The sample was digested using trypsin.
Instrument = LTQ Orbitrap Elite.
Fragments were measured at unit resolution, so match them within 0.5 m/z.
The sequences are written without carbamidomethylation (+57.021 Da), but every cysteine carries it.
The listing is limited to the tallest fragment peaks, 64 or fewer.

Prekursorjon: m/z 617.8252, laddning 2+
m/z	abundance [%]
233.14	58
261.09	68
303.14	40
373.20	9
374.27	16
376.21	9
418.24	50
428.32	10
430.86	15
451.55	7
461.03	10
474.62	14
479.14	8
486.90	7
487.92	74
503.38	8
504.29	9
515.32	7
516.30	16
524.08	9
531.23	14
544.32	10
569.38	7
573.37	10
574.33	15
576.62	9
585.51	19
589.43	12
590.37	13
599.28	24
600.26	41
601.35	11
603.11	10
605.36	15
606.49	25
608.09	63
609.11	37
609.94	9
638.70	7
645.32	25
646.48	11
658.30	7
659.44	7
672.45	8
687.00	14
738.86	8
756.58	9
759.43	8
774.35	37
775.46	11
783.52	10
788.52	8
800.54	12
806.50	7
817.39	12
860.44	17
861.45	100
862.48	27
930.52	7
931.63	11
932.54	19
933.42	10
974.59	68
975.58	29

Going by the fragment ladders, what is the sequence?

The neutral mass calculated from the precursor m/z 617.8252 and charge 2+ is 1233.636 Da.

With water plus a proton (19.018) as the starting point, the y ladder from the C-terminus reads:
y2 303.14: +284.12 = a mass that would fit F + H, or H + M(+15.99), or K/Q + R
y3 418.24: +115.10 = D
y4 531.23: +112.99 = L/I
y5 645.32: +114.09 = N
y6 774.35: +129.03 = E
y7 861.45: +87.10 = S
y8 974.59: +113.14 = L/I
Between the last y ion and the whole peptide (MH+): 260.05 = a mass that would fit E + M, or F + L/I, or L/I + M(+15.99), or P + Y

b series, reading in from the N-terminus, initial value a proton (1.007):
b2 261.09: +260.08 = a mass that would fit E + M, or F + L/I, or L/I + M(+15.99), or P + Y
b3 374.27: +113.18 = L/I
b5 590.37: +216.10 = a mass that would fit D + T, or E + S
b7 817.39: +227.02 = a mass that would fit A + R, or K/Q + V, or L/I + N
b8 932.54: +115.15 = D
Step from the last b ion to MH+ less water: 284.09 = a mass that would fit F + H, or H + M(+15.99), or K/Q + R

These singly charged ions give only part of the sequence: <gap 260.08>LSENLD<gap 284.12>. Read L as L or I.

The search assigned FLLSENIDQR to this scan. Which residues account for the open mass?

260.08 Da is FL, whose residues add up to 260.152.
284.12 Da is QR, whose residues add up to 284.160.
Total: 1233.635 Da calculated, 1233.636 Da from the precursor.

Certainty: 99%
Fragment ions:
mz,ion
861.45,y7
487.92,y8(2+)
974.59,y8
261.09,b2
233.14,a2
418.24,y3
303.14,y2
774.35,y6
975.58,y8 iso1
862.48,y7 iso1
645.32,y5
932.54,b8
374.27,b3
531.23,y4
590.37,b5
817.39,b7
775.46,y6 iso1
646.48,y5 iso1
544.32,y9(2+)
933.42,b8 iso1